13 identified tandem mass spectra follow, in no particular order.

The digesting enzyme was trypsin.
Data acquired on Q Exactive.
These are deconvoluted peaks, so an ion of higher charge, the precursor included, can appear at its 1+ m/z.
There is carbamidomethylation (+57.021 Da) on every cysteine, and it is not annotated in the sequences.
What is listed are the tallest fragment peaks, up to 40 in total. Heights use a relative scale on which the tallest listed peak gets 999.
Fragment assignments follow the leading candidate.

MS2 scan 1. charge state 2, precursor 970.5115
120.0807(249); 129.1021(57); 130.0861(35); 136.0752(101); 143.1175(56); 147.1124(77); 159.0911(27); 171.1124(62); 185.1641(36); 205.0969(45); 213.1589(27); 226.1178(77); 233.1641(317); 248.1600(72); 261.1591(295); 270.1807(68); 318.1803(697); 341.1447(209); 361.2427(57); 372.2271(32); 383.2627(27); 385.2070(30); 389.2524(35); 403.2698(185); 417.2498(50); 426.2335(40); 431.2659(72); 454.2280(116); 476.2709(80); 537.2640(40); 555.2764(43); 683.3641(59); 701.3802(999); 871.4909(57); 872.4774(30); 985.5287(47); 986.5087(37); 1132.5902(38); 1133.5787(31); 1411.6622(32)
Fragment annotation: 120.08: Imm-F, 129.10: y1-H2O+, 130.09: y1-NH3+, 136.08: Imm-Y, 143.12: internal GL-CO, 147.11: y1+, 171.11: internal GL, 185.16: internal LV-CO, 205.10: internal FG, 213.16: internal LV, 226.12: internal PQ, 233.16: a2+, 248.16: y2+, 261.16: b2+, 270.18: internal GLV, 318.18: b3+, 341.14: internal PQD, 361.24: y3+, 385.21: internal GLVD, 403.27: a4+, 417.25: internal FGLV, 431.27: b4+, 454.23: internal IPQD, 476.27: y4+, 555.28: internal PQDLT, 683.36: y6-H2O+, 701.38: y6+, 871.49: y8+, 985.53: y9+, 1132.59: y10+
Suggested sequence: LFGLVDYFNGIPQDLTK [99%]
Chemical formula: C92H138N20O26 | Precursor neutral mass: 1939.008 Da

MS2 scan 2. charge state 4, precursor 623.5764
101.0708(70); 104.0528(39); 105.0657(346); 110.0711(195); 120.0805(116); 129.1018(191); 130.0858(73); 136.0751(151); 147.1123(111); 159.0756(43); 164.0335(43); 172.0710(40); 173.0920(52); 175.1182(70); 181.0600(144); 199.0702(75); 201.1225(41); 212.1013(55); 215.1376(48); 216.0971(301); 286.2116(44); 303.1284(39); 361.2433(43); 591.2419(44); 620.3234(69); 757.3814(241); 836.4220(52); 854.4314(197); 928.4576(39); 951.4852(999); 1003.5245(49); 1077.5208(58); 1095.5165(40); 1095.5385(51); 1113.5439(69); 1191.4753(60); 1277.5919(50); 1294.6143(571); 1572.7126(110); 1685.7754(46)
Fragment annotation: 101.07: Imm-Q, 110.07: Imm-H, 129.10: y1-H2O+, 130.09: y1-NH3+, 147.11: y1+, 159.08: internal SA, 173.09: internal AT, 199.07: b2-NH3+, 201.12: internal SL, 215.14: internal TL, 216.10: b2+, 303.13: b3+, 361.24: y3+, 620.32: y6+, 757.38: y7+, 836.42: y8-H2O+, 854.43: y8+, 951.49: y9+, 1095.54: b11-H2O+, 1113.54: b11+
Suggested sequence: SQSATSTLHSLSQLVPPHGSDTLK [90%]
Chemical formula: C106H175N31O38 | Precursor neutral mass: 2490.276 Da

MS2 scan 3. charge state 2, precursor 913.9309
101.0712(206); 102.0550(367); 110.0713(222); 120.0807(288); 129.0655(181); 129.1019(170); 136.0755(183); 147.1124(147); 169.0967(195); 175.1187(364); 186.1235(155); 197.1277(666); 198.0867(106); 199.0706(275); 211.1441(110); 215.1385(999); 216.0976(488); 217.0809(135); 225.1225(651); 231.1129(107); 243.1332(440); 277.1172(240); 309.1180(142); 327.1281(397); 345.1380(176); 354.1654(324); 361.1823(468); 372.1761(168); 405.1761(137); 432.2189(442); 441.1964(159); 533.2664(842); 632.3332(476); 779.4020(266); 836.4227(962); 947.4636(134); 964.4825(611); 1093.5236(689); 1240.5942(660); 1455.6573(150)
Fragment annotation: 101.07: Imm-Q, 102.06: a1+, 120.08: Imm-F, 129.07: internal AG, 175.12: y1+, 198.09: internal SQ-H2O, 199.07: internal ES-H2O, 215.14: a2+, 216.10: internal SQ, 217.08: internal ES, 225.12: b2-H2O+, 243.13: b2+, 277.12: internal FE, 327.13: internal ESQ-H2O, 345.14: internal ESQ, 354.17: b3-H2O+, 361.18: y3+, 372.18: b3+, 405.18: internal QFE, 432.22: y4+, 441.20: b4-H2O+, 533.27: y5+, 632.33: y6+, 779.40: y7+, 836.42: y8+, 947.46: y9-NH3+, 964.48: y9+, 1093.52: y10+, 1240.59: y11+
Suggested sequence: EIESQFEQGFVTAGER [99%]
Chemical formula: C79H119N21O29 | Precursor neutral mass: 1825.847 Da

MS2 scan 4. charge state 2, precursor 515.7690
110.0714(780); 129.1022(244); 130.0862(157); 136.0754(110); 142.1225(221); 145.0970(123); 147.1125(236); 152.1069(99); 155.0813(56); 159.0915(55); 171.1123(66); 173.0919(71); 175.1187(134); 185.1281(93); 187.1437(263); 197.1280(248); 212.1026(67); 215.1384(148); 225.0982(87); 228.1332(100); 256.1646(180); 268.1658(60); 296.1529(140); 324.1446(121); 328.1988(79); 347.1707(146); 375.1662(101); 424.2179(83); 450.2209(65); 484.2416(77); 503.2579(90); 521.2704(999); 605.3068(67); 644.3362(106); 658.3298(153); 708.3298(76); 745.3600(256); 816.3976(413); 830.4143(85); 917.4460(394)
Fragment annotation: 110.07: Imm-H, 129.10: y1-H2O+, 130.09: y1-NH3+, 136.08: Imm-Y, 145.10: internal TA-CO, 147.11: y1+, 155.08: internal PG, 173.09: internal TA, 187.14: a2+, 197.13: b2-H2O+, 212.10: internal PGG, 215.14: b2+, 225.10: internal SH, 268.17: b3-H2O+, 375.17: internal PGGY, 424.22: y4+, 450.22: y9-H2O++, 521.27: y5+, 658.33: y6+, 745.36: y7+, 816.40: y8+, 917.45: y9+
Suggested sequence: LTASHPGGYK [99%]
Chemical formula: C46H71N13O14 | Precursor neutral mass: 1029.523 Da

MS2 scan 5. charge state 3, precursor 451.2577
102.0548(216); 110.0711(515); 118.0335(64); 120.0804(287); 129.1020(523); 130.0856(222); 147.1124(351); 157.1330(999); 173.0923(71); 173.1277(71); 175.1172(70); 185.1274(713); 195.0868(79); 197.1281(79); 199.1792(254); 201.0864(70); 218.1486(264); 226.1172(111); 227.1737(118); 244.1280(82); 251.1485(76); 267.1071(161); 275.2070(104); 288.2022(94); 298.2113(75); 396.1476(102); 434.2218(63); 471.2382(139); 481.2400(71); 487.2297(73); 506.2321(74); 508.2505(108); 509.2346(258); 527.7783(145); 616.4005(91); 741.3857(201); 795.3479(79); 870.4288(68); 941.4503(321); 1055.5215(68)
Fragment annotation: 102.05: Imm-E, 110.07: Imm-H, 129.10: y1-H2O+, 130.09: y1-NH3+, 147.11: y1+, 157.13: a2+, 173.09: internal AE-CO, 185.13: b2+, 195.09: internal GH, 199.18: internal IL-CO, 201.09: internal AE, 218.15: y2+, 227.17: internal IL, 251.15: internal HL, 298.21: b3+, 434.22: y4+, 471.24: y9++, 527.78: y10++, 741.39: y7+, 870.43: y8+
Suggested sequence: IAILAEGHLSEAK [99%]
Chemical formula: C60H102N16O19 | Precursor neutral mass: 1350.751 Da

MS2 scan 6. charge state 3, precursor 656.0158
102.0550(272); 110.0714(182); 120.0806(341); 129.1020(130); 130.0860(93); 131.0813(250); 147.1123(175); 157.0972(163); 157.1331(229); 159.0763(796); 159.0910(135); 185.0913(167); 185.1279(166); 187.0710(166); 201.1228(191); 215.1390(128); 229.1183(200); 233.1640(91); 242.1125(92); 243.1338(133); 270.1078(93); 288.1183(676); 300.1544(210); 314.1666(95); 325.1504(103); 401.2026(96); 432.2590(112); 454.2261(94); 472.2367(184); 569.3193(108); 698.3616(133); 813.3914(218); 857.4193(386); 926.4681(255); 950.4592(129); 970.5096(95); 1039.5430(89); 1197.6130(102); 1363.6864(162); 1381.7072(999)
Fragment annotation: 102.06: Imm-E, 110.07: Imm-H, 129.10: y1-H2O+, 130.09: y1-NH3+, 131.08: a2+, 147.11: y1+, 157.10: internal PS-CO, 157.13: internal LA-CO, 159.08: b2+, 159.09: Imm-W, 185.09: internal PS, 185.13: internal LA, 187.07: internal GE, 201.12: internal LD-CO, 215.14: internal TL, 229.12: internal LD, 242.11: internal PSG, 243.13: internal EL, 270.11: b3-H2O+, 288.12: b3+, 300.15: internal GEL, 401.20: b4+, 432.26: y3+, 454.23: b5-H2O+, 472.24: b5+, 569.32: y4+, 698.36: y5+, 813.39: y6+, 926.47: y7+, 1039.54: y8+, 1197.61: y10+, 1363.69: y12-H2O+, 1381.71: y12+
Suggested sequence: TGELAIPSGTLLDEHWVK [99%]
Chemical formula: C89H140N22O28 | Precursor neutral mass: 1965.026 Da

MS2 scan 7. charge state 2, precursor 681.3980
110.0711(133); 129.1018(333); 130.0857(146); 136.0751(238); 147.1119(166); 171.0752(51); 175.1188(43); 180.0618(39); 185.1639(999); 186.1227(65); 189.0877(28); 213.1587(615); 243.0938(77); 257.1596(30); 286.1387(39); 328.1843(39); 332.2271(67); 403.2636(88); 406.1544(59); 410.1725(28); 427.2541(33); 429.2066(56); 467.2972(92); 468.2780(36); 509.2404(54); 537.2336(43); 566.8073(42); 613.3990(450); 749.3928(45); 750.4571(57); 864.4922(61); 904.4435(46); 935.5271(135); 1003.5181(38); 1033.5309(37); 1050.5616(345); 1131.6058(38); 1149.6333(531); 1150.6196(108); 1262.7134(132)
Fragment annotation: 110.07: Imm-H, 129.10: y1-H2O+, 130.09: y1-NH3+, 147.11: y1+, 185.16: a2+, 186.12: internal GK, 213.16: b2+, 257.16: internal AGK, 286.14: internal VDA, 328.18: internal IVD, 332.23: y3+, 403.26: y4+, 427.25: b4+, 467.30: internal PLAGK, 566.81: y11-NH3++, 613.40: y6+, 749.39: b7+, 750.46: y7+, 864.49: y8+, 1033.53: y10-NH3+, 1050.56: y10+, 1149.63: y11+, 1262.71: y12+
Suggested sequence: VIVDANHPLAGKK [99%]
Chemical formula: C61H104N18O17 | Precursor neutral mass: 1360.781 Da

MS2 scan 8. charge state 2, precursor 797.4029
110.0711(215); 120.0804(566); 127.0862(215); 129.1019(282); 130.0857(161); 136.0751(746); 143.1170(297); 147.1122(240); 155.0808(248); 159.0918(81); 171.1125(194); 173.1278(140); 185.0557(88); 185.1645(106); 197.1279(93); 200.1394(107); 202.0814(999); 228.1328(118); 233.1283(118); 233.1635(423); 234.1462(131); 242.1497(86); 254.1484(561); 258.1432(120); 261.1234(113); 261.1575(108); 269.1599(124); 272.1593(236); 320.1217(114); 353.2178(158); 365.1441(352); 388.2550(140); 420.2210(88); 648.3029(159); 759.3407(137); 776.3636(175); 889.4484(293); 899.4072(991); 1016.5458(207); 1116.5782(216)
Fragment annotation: 129.10: y1-H2O+, 130.09: y1-NH3+, 136.08: Imm-Y, 147.11: y1+, 159.09: Imm-W, 185.06: b2-NH3+, 202.08: b2+, 234.15: y2+, 365.14: b3+, 420.22: y3+, 648.30: y5+, 759.34: y6-NH3+, 776.36: y6+, 889.45: y7+, 1116.58: y9+
Suggested sequence: SNYLNLLQNNWSK [99%]
Chemical formula: C71H108N20O22 | Precursor neutral mass: 1592.791 Da

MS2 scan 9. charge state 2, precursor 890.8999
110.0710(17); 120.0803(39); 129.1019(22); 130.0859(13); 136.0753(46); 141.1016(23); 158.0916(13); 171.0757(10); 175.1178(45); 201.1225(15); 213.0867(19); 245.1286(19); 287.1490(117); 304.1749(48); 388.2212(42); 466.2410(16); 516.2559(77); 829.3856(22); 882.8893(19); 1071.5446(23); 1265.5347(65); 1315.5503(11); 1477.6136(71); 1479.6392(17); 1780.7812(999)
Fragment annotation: 120.08: Imm-F, 136.08: Imm-Y, 158.09: y1-NH3+, 175.12: y1+, 287.15: b2-NH3+, 304.17: b2+, 466.24: y3+, 516.26: b4+, 829.39: y6+, 1265.53: y10+, 1315.55: b11+, 1477.61: y12+, 1780.78: precursor+
Suggested sequence: FRPDYGSEAYEQYR [90%]
Chemical formula: C80H109N21O26 | Precursor neutral mass: 1779.785 Da

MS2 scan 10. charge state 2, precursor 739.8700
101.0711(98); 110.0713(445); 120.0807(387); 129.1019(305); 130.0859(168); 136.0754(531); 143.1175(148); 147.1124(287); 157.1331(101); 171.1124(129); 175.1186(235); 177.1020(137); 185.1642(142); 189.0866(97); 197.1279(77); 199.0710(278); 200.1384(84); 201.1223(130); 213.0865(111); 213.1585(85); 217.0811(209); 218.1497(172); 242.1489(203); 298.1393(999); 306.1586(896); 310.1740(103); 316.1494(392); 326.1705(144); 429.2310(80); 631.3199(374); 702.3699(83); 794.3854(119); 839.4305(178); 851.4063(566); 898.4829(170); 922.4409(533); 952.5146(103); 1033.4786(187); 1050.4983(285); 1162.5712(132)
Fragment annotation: 101.07: Imm-Q, 136.08: Imm-Y, 175.12: y1+, 185.16: internal VI-CO, 189.09: a2+, 199.07: b2-H2O+, 201.12: internal TV, 213.16: internal VI, 217.08: b2+, 242.15: internal IQ, 298.14: b3-H2O+, 306.16: y2+, 316.15: b3+, 326.17: internal PLD, 429.23: b4+, 631.32: y5+, 794.39: y6+, 851.41: y7+, 922.44: y8+, 1033.48: y9-NH3+, 1050.50: y9+
Suggested sequence: DTVIQAGYPLDMR [99%]
Chemical formula: C64H103N17O21S | Precursor neutral mass: 1477.725 Da

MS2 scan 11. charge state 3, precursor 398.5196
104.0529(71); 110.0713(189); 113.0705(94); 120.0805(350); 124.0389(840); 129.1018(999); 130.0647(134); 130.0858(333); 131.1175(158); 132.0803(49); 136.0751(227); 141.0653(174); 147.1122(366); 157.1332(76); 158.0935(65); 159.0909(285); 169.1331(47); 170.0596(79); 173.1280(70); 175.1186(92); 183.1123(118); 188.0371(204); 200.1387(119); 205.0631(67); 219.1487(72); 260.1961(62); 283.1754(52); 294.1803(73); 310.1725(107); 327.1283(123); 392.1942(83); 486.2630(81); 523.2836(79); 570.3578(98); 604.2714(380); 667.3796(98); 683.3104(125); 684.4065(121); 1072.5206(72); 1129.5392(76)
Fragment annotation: 104.05: Imm-M, 129.10: y1-H2O+, 130.09: y1-NH3+, 141.07: b2-CH4SO+, 147.11: y1+, 159.09: Imm-W, 205.06: b2+, 327.13: internal PDN, 392.19: y3+, 604.27: y5+, 1072.52: y9-CH4SO+
Suggested sequence: GM[+15.9949]WAKPDNMK [90%]
Chemical formula: C51H80N14O15S2 | Precursor neutral mass: 1192.537 Da

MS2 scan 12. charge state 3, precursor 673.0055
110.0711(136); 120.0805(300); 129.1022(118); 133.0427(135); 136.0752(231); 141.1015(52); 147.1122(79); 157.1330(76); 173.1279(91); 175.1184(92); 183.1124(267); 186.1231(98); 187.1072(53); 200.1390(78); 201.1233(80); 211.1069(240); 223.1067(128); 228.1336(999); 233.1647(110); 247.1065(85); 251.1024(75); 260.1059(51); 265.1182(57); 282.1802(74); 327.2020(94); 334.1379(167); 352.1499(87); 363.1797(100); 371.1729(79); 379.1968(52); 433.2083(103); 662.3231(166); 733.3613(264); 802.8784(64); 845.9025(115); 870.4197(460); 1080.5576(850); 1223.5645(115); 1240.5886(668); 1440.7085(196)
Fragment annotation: 110.07: Imm-H, 133.04: Imm-C(cam), 136.08: Imm-Y, 173.13: internal TV-CO, 175.12: y1+, 183.11: internal TV-H2O, 187.11: internal VS, 200.14: a2+, 201.12: internal TV, 211.11: b2-NH3+, 223.11: internal SY-CO, 228.13: b2+, 247.11: internal YT-H2O, 251.10: internal SY, 260.11: internal VC, 265.12: internal YT, 327.20: b3+, 334.14: internal SYT-H2O, 352.15: internal SYT, 363.18: y3+, 371.17: internal CPI, 662.32: y6+, 733.36: y7+, 845.90: y15++, 870.42: y8+, 1080.56: y10+, 1223.56: y11-NH3+, 1240.59: y11+, 1440.71: y13+
Suggested sequence: LNVSYTVCPIHAAVEGMR [99%]
Chemical formula: C87H141N25O26S2 | Precursor neutral mass: 2015.995 Da

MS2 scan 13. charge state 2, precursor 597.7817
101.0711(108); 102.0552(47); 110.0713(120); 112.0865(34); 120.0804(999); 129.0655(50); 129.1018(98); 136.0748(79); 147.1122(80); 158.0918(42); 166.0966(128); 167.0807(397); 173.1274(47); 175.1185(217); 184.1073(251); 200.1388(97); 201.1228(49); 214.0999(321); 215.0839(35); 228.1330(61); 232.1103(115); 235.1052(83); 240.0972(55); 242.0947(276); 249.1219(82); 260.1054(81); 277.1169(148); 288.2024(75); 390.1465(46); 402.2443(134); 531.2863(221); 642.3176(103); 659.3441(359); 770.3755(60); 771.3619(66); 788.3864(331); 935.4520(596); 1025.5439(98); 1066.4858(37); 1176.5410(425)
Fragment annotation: 101.07: a1+, 102.06: Imm-E, 112.09: Imm-R-NH3, 120.08: Imm-F, 158.09: y1-NH3+, 175.12: y1+, 200.14: internal NL-CO, 228.13: internal NL, 232.11: a2+, 242.09: b2-H2O+, 249.12: internal FE-CO, 260.11: b2+, 277.12: internal FE, 288.20: y2+, 390.15: b3-NH3+, 402.24: y3+, 531.29: y4+, 642.32: y5-NH3+, 659.34: y5+, 770.38: y6-H2O+, 771.36: y6-NH3+, 788.39: y6+, 935.45: y7+, 1066.49: y8+
Suggested sequence: QMFEQENLR [99%]
Chemical formula: C50H79N15O17S | Precursor neutral mass: 1193.549 Da